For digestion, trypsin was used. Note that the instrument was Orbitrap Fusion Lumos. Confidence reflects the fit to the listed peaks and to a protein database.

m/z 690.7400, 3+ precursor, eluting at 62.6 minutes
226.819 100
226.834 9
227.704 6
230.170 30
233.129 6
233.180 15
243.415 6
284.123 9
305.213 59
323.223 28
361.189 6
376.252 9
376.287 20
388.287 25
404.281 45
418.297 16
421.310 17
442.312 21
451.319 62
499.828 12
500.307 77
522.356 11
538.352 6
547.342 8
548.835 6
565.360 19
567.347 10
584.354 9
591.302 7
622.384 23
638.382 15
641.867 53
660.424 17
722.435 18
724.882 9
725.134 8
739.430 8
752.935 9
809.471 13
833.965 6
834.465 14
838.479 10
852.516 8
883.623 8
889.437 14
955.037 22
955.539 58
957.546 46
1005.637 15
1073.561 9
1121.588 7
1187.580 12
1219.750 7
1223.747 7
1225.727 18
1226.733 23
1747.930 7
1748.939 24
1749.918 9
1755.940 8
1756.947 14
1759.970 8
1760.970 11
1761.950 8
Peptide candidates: {"[TMTpro]-VYATAFN[Deamidated]DK[TMTpro]K[TMTpro]": "firm, 98%"}
Precursor mass error: +0.1 ppm
Intensity explained: 28%
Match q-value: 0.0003
Protein's organism: Bdellovibrio bacteriovorus
Neutral mass: 2069.198 Da
Peaks accounted for:
mz,ion
451.319,y1+
883.623,y2+
442.312,y2++
499.828,y3++
833.965,y9++
404.281,b1+
567.347,b2+
638.382,b3+
739.430,b4+
957.546,b6+
1187.580,b8+
548.835,y4-NH3++
376.287,a1+
305.213,tag ion